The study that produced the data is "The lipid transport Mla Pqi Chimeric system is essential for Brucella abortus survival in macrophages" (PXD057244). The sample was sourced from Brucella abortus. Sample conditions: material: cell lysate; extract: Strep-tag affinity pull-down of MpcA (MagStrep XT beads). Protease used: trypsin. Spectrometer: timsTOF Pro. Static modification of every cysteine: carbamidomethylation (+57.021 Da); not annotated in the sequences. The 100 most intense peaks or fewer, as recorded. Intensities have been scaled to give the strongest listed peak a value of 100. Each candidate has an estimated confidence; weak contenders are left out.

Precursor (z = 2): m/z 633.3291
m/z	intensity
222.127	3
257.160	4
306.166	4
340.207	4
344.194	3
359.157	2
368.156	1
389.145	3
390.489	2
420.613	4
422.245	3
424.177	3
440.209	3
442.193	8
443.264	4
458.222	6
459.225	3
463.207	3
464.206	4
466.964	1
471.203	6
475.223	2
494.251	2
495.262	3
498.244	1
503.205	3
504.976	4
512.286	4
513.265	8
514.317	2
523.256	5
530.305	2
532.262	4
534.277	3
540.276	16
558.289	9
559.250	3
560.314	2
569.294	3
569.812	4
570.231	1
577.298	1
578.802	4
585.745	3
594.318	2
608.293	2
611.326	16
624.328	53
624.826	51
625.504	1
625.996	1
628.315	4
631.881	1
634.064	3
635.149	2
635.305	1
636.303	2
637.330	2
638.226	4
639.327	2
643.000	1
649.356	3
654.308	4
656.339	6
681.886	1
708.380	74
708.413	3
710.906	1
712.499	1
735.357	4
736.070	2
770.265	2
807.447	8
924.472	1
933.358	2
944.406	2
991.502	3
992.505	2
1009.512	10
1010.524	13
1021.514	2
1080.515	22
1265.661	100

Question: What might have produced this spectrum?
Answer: {"QKSDVPPPNQR": "probable"}

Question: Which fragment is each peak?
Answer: b2 (257.160) | y5²⁺ (306.166) | b3 (344.194) | b4-NH3 (442.193) | b5-H2O (540.276) | b5 (558.289) | y5 (611.326) | parent-H2O²⁺ (624.328) | parent-H2O²⁺ M+1 (624.826) | b6-H2O (637.330) | y6 (708.380) | y7 (807.447) | y9-H2O (991.502) | y9-H2O M+1 (992.505) | y9 (1009.512) | parent (1265.661)

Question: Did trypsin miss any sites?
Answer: Yes; the enzyme missed 1, after K2.